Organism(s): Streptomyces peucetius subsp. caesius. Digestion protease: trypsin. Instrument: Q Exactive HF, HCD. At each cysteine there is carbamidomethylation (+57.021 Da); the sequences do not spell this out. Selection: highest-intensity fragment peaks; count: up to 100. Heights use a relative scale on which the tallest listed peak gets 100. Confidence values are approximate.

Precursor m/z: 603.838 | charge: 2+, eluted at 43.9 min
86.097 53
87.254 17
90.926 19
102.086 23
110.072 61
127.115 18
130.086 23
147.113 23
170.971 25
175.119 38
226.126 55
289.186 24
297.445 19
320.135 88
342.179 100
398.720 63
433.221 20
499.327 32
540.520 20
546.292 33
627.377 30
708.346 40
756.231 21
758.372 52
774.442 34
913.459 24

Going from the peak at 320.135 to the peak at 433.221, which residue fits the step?
That is a gap of 113.086, so it matches leucine or isoleucine (L/I) (residue mass 113.084).

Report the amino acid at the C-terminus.
Lysine, symbol K.

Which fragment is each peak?
147.11 is y_1 | 289.19 is y_3 | 499.33 is y_5 | 627.38 is y_7 | 774.44 is y_8 | 320.14 is b_3 | 433.22 is b_4 | 708.35 is b_7 | 130.09 is y_1-NH3 | 86.10 is Imm-L/I | 110.07 is Imm-H

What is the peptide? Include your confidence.
[Gln->pyro-Glu]-QAHIFGAPIAAK (confidence 99%)